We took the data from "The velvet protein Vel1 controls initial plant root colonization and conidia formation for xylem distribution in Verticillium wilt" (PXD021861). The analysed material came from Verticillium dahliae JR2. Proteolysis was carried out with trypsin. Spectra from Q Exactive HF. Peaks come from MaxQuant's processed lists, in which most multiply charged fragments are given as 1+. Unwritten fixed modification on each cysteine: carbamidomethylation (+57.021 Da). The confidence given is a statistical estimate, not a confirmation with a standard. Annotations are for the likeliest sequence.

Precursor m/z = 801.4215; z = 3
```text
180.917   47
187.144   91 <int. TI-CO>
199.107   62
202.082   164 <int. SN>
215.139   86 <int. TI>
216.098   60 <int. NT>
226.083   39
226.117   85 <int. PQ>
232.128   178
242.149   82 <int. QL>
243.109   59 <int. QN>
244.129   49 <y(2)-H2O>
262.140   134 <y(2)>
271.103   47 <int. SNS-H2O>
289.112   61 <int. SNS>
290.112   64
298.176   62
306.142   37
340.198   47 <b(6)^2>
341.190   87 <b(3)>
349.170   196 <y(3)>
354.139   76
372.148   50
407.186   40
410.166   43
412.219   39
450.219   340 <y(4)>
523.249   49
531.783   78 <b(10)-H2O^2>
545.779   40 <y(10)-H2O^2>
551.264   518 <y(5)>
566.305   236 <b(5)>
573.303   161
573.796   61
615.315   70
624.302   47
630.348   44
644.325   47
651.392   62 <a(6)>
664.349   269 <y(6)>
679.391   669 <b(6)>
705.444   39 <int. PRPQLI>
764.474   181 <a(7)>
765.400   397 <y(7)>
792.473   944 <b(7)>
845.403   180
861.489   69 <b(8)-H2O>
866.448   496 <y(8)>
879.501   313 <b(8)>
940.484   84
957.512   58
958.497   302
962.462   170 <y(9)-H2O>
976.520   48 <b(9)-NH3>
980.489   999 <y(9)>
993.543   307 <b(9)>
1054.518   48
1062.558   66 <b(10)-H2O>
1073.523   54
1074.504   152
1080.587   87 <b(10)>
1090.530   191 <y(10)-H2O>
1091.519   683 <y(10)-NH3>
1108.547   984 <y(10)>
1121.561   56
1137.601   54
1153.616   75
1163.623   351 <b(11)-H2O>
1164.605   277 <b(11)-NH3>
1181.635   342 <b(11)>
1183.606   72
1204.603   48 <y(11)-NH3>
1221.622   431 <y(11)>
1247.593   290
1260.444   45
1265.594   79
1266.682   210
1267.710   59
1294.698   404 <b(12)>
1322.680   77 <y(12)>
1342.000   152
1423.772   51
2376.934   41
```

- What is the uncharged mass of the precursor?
  The m/z less the proton mass (1.00728), all multiplied by 3, is 2401.243 Da.

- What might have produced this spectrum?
  1. SPRPQLISNSTIQNTTLTTSDK | confident, 99%

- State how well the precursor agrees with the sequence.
  Against the calculated m/z of 801.4222, the error is -0.9 ppm.

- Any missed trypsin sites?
  It has none.